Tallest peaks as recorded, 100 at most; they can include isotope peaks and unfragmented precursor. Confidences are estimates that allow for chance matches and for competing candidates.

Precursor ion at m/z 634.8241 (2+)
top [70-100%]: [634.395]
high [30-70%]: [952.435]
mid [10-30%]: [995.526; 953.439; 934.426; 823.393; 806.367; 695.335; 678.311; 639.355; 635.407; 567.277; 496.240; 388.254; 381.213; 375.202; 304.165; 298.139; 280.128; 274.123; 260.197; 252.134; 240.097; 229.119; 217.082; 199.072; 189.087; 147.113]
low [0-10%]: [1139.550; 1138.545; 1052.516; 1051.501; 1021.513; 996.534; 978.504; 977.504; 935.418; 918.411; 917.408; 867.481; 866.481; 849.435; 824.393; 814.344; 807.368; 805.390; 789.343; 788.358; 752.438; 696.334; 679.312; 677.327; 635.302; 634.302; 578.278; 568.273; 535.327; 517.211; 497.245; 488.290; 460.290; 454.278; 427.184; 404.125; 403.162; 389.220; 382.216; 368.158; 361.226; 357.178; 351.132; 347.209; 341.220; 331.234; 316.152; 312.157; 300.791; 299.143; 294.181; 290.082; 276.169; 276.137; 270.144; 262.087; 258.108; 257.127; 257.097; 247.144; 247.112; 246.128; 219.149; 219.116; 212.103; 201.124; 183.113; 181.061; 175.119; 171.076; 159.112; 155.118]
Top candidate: LC(cam)ENIANH(cam)LK
Chance of being right: 75%
Assigned peaks:
147.113: y1
246.128: a2
260.197: y2
274.123: b2
403.162: b3
454.278: y3
517.211: b4
578.278: y9++
639.355: y5
752.438: y6
866.481: y7
867.481: y7 isotope
977.504: y8-H2O
978.504: y8-NH3
995.526: y8
996.534: y8 isotope
1138.545: y9-NH3
1139.550: y9-NH3 isotope

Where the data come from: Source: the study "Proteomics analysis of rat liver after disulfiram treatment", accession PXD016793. Sample origin: Rattus norvegicus. Recorded for this sample: strain: Sprague-Dawley; material: liver; treatment: disulfiram; dose: 100 mg/kg body weight; medium: standard diet; time: 12 weeks. Digestion protease: trypsin. The spectra come from Q Exactive, and fragmentation was by HCD.